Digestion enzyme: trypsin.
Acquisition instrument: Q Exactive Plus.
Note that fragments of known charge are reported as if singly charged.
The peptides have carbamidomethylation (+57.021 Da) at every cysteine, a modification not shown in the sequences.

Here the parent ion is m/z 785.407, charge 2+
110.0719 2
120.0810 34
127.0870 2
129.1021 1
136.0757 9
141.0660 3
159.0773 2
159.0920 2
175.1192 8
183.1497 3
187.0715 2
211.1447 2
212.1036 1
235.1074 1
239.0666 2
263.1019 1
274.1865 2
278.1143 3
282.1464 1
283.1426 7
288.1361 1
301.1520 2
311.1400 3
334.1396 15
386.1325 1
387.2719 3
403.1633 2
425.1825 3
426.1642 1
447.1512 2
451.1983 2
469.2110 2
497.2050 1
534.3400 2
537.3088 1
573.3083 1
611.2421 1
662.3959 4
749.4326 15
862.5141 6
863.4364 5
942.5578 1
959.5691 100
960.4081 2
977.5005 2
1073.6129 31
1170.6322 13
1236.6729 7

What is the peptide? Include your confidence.
ADFYNPLSQFIVR
Confidence: firm

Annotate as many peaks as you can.
120.0810 (imm. F); 136.0757 (imm. Y); 159.0773 (a2); 175.1192 (y1); 183.1497 (internal-PL-CO); 187.0715 (b2); 211.1447 (internal-PL); 212.1036 (internal-NP); 235.1074 (internal-DF-CO); 263.1019 (internal-DF); 274.1865 (y2); 278.1143 (internal-YN); 283.1426 (internal-FY-CO); 311.1400 (internal-FY); 334.1396 (b3); 387.2719 (y3); 425.1825 (internal-FYN); 426.1642 (internal-DFY); 469.2110 (a4); 497.2050 (b4); 534.3400 (y4); 537.3088 (y9++); 611.2421 (b5); 662.3959 (y5); 749.4326 (y6); 862.5141 (y7); 959.5691 (y8); 1073.6129 (y9); 1236.6729 (y10)

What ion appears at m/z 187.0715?
mz=187.0715; ion=b2; description=the first 2 residues (AD), charge 1+